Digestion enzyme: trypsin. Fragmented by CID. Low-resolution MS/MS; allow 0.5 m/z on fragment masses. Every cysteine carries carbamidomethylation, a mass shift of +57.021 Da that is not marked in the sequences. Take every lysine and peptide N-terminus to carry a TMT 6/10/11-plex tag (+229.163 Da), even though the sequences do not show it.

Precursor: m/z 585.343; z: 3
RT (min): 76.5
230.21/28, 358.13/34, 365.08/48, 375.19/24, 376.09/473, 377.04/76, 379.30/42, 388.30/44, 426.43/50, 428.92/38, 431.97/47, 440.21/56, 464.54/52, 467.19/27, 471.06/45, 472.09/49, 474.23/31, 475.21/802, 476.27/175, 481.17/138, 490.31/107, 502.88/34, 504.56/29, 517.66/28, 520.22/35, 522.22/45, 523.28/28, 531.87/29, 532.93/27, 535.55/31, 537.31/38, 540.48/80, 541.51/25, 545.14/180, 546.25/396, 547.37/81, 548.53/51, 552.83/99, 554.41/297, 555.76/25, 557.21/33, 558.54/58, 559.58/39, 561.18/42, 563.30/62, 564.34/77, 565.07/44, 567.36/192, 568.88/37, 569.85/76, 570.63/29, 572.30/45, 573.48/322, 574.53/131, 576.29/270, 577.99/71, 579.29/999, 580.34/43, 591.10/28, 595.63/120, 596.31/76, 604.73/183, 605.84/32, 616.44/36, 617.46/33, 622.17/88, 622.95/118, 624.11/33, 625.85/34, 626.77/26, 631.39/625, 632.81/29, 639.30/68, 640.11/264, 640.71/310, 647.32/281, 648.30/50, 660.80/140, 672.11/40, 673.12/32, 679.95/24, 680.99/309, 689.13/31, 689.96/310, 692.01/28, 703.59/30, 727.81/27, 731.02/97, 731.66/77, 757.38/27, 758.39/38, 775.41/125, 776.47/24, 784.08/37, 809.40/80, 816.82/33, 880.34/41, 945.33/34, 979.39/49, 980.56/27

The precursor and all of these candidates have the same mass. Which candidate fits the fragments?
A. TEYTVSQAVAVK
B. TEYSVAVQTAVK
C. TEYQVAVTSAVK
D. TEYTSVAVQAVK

Option B. Ion types: b and y; matched: 5 for A, 12 for B, 5 for C and 6 for D.

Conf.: confident
Peak assignments: 579.29 parent-H2O 3+ | 475.21 y2 | 631.39 b10-H2O 2+ | 376.09 y1 | 546.25 y3 | 640.71 b10 2+ | 689.96 b11 2+ | 680.99 b11-H2O 2+ | 554.41 b8 2+ | 647.32 y4 | 604.73 b9 2+ | 545.14 b8-H2O 2+ | 476.27 y2 iso1 | 481.17 b7-H2O 2+ | 775.41 y5 | 595.63 b9-H2O 2+ | 490.31 b7 2+ | 547.37 y3 iso1 | 809.40 b5 | 377.04 y1 iso1 | 648.30 y4 iso1 | 979.39 b7 | 880.34 b6 | 980.56 b7 iso1 | 757.38 y5-H2O | 776.47 y5 iso1